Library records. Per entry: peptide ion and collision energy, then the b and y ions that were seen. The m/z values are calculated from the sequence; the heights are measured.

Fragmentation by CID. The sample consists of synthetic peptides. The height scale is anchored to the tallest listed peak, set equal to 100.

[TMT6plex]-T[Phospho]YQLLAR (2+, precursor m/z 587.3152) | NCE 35
175.119 17 y1
246.156 14 y2
359.240 22 y3
411.184 42 b1
472.324 33 y4
574.248 4 b2
600.383 14 y5
702.306 29 b3
763.446 100 y6
815.390 30 b4
928.474 24 b5
999.511 27 b6

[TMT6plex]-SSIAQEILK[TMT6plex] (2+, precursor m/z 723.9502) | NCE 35
317.202 18 b1
376.276 87 y1
404.234 38 b2
430.276 1 y5²⁺
489.360 96 y2
517.318 52 b3
522.337 2 y7²⁺
588.355 53 b4
602.444 69 y3
716.414 43 b5
731.486 30 y4
845.457 89 b6
859.545 44 y5
930.582 100 y6
958.541 68 b7
1043.666 23 y7
1071.625 55 b8
1130.698 26 y8